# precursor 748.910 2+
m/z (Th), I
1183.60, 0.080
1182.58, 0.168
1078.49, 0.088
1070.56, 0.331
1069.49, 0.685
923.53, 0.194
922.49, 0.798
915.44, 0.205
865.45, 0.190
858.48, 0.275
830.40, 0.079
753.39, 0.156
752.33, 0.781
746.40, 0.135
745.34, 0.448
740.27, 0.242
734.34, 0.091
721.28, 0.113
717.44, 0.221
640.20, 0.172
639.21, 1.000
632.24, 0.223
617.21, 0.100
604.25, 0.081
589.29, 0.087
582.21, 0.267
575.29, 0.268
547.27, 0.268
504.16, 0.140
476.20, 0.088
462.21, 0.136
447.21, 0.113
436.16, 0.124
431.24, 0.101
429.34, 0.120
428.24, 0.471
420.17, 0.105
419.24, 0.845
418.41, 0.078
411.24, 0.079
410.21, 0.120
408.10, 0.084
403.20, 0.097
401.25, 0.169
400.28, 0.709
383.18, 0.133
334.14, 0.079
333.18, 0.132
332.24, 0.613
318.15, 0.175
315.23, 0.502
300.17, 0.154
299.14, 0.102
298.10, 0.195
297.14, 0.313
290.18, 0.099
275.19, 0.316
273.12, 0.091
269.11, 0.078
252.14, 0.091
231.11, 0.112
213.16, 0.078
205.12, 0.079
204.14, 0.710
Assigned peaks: 204.14 [y2], 275.19 [y3], 297.14 [b3-H2O], 315.23 [b3], 332.24 [y4], 410.21 [b4-H2O], 419.24 [y5], 420.17 [y5 13C], 428.24 [b4], 429.34 [b4 13C], 547.27 [a5], 575.29 [b5], 582.21 [y6], 604.25 [a6], 632.24 [b6], 639.21 [y7], 640.20 [y7 13C], 717.44 [a7], 734.34 [y8-H2O], 745.34 [b7], 746.40 [b7 13C], 752.33 [y8], 753.39 [y8 13C], 830.40 [a8], 858.48 [b8], 865.45 [y9], 915.44 [b9], 922.49 [y10], 923.53 [y10 13C], 1069.49 [y11], 1070.56 [y11 13C], 1078.49 [b10], 1182.58 [y12], 1183.60 [y12 13C]
Candidate: KGEIFGIIGYSGAGK - confident, 99%
Mods: none
Molecular formula: C69H109N17O20
Theoretical neutral mass: 1495.8035 Da
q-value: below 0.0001
Protein match: Methionine import ATP-binding protein MetN (metN, O32169)
Taxon: Bacillus subtilis
Measured neutral mass: 1495.805 Da

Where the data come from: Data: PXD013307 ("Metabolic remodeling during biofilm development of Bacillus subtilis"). Derived from Bacillus subtilis subsp. subtilis NCIB 3610 = ATCC 6051 = DSM 10. Sample conditions: strain: NCIB 3610; material: pellicle biofilm cells; time: 32 h. Protease used: trypsin. Which fragmentation method? HCD. Expect fragment mass errors of up to 0.5 m/z.